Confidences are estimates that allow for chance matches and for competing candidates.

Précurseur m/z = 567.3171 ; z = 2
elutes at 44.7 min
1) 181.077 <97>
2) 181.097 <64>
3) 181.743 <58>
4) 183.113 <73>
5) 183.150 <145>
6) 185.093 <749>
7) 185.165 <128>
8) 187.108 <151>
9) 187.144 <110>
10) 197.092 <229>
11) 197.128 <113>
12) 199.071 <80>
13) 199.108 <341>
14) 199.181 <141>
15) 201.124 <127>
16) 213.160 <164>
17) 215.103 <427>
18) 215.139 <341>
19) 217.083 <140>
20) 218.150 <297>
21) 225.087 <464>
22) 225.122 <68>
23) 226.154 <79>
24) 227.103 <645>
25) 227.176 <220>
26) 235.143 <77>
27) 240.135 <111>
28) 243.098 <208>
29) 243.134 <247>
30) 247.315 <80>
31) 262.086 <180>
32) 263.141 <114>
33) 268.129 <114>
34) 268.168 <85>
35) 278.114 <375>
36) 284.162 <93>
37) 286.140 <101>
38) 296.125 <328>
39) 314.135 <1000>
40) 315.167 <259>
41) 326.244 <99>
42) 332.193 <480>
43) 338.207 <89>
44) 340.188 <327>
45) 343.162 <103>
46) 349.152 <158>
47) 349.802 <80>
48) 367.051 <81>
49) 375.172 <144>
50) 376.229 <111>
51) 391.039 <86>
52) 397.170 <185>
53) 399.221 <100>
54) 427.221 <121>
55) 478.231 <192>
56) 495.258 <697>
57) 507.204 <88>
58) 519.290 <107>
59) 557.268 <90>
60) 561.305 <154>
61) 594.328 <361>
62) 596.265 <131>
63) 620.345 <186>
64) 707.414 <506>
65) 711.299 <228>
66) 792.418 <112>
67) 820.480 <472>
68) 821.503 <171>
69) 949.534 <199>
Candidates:
  SPQ(+0.98)LLVYNAK - 0.99
Modifications: deamidation on Q3; Monoisotopic mass: 1132.6128 Da; Backbone bonds with an ion: 7 of 9; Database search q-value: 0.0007; Neutral mass: 1132.620 Da; Order not shown by the fragments: S1-P2, A9-K10
Ion assignments:
218.150  y2 +AK
332.193  y3 +N
495.258  y4 +Y
594.328  y5 +V
707.414  y6 +L
820.480  y7 +L
949.534  y8 +Q(+0.98)
185.093  b2 +SP
314.135  b3 +Q(+0.98)
427.221  b4 +L
201.124  y2-NH3
315.167  y3-NH3
478.231  y4-NH3
296.125  b3-H2O
286.140  a3
185.165  internal LV-CO
199.108  internal PQ(+0.98)-CO
199.181  internal LL-CO
213.160  internal LV
215.139  internal Q(+0.98)L-CO
227.103  internal PQ(+0.98)
227.176  internal LL
235.143  internal VY-CO
243.134  internal Q(+0.98)L
263.141  internal VY
278.114  internal YN
326.244  internal LLV
340.188  internal PQ(+0.98)L
349.152  internal YNA

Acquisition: Digestion was done with trypsin. Acquired on Q Exactive with HCD.